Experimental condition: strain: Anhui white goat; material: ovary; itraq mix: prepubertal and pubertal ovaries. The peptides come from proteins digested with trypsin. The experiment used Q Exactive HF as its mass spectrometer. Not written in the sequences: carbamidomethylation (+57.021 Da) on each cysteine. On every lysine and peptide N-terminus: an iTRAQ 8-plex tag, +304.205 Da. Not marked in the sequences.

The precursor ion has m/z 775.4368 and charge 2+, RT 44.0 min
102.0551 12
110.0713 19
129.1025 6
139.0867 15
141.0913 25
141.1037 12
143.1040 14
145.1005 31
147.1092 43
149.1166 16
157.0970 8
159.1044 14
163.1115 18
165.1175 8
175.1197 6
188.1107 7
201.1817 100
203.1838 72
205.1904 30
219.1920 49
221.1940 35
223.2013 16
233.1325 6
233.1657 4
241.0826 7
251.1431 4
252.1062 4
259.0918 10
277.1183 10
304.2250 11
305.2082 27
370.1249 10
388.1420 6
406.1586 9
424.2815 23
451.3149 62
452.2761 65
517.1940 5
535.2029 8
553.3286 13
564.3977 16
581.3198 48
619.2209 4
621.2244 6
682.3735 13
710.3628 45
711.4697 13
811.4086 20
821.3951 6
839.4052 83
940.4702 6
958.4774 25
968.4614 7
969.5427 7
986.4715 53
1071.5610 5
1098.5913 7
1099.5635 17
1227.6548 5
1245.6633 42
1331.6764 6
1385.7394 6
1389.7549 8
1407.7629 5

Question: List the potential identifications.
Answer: FEEEFIK
Match probability: 99%

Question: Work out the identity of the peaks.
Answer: 451.3149 (y1) | 564.3977 (y2) | 711.4697 (y3) | 969.5427 (y5) | 1098.5913 (y6) | 452.2761 (b1) | 581.3198 (b2) | 710.3628 (b3) | 839.4052 (b4) | 986.4715 (b5) | 1099.5635 (b6) | 821.3951 (b4-H2O) | 968.4614 (b5-H2O) | 424.2815 (a1) | 553.3286 (a2) | 682.3735 (a3) | 811.4086 (a4) | 958.4774 (a5) | 1071.5610 (a6) | 406.1586 (int EEF) | 535.2029 (int EEEF) | 102.0551 (immonium E) | 305.2082 (cleaved tag)

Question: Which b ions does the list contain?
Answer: b1, b2, b3, b4, b5 and b6.

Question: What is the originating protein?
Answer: PX domain-containing protein (A0A8C2NRZ0), residues 355 to 361 (shared; other genes: 5).